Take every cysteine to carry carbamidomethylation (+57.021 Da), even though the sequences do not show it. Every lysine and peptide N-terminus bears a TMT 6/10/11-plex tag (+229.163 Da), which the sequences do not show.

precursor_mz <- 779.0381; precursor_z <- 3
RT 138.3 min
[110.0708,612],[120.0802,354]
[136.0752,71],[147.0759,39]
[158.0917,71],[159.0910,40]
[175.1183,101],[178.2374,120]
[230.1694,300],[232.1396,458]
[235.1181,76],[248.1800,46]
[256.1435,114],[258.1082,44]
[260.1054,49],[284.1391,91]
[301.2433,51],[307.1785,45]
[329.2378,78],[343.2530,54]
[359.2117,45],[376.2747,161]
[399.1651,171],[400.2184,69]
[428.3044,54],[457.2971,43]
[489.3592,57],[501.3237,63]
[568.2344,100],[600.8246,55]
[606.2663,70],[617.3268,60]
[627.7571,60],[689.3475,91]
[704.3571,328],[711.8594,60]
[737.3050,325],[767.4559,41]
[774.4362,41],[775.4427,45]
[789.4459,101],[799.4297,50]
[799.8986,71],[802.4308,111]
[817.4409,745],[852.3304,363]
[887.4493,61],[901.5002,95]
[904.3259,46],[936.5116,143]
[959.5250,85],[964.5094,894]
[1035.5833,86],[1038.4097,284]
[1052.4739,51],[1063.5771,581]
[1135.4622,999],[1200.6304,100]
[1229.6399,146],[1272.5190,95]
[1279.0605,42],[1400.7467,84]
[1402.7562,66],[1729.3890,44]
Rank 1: LNCSLFVHPWDMQMDGR [very strong, 99%]
Modified residues: only the fixed ones
Elemental formula: C99[13C]4H156N27[15N]O28S3
Precursor mass error: +0.6 ppm
Matched intensity: 80%
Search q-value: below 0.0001
Protein match: 2-amino-3-carboxymuconate-6-semialdehyde decarboxylase (ACMSD, A0ABI7Y5Y0)
Location: 167-183
Species: Felis catus
Order not fixed by the main ion series: Q13-D15
Peak annotations:
110.0708: imm(H)
120.0802: imm(F)
158.0917: y(1)-NH3
159.0910: imm(W)
175.1183: y(1)
230.1694: whole tag
232.1396: y(2)
235.1181: internal HP
256.1435: internal PW-CO
260.1054: internal MQ
284.1391: internal PW
343.2530: b(1)
399.1651: internal PWD
457.2971: b(2)
568.2344: y(9)++
600.8246: b(8)++
606.2663: y(5)
617.3268: b(3)
627.7571: y(10)-H2O++
704.3571: b(4)
737.3050: y(6)
789.4459: a(5)
799.4297: b(5)-H2O
799.8986: b(11)++
817.4409: b(5)
852.3304: y(7)
936.5116: a(6)
964.5094: b(6)
1035.5833: a(7)
1038.4097: y(8)
1052.4739: b(15)++
1063.5771: b(7)
1135.4622: y(9)
1200.6304: b(8)
1272.5190: y(10)

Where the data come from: Organism of origin: Felis catus. Experimental condition: material: kidney cortex. Digestion protease: trypsin. Tandem mass spectra were obtained on Orbitrap Fusion Lumos.